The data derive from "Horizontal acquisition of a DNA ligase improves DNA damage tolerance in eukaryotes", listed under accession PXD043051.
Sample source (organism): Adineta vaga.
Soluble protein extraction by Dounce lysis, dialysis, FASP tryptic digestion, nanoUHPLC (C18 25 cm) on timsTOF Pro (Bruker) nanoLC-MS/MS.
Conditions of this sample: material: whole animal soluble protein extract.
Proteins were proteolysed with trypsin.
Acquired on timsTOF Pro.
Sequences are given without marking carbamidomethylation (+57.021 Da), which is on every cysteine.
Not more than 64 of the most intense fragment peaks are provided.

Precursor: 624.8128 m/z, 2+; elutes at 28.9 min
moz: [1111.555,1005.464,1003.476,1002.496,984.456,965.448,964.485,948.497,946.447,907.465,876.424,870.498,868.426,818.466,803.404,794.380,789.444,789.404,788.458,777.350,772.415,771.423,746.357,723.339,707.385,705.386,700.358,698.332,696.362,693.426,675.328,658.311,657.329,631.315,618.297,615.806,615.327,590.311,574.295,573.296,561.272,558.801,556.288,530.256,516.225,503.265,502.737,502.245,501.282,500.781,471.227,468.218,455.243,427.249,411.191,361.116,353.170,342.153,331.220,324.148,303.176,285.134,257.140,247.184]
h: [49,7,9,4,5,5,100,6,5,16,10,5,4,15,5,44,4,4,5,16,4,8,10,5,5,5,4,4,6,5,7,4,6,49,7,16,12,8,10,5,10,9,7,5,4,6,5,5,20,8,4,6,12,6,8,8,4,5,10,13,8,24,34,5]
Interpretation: HFGLYGAAEAGR (0.99)
Calculated mass: 1247.6047 Da
Matched intensity: 62%
Cleavages seen: 8 of 11
Fragment matches:
303.176  y3
503.265  y5
574.295  y6
631.315  y7
794.380  y8
907.465  y9
964.485  y10
1111.555  y11
556.288  y11++
285.134  b2
342.153  b3
455.243  b4
618.297  b5
675.328  b6
746.357  b7
946.447  b9
777.350  y8-NH3
324.148  b3-H2O
257.140  a2
427.249  a4
590.311  a5
615.806  parent-H2O++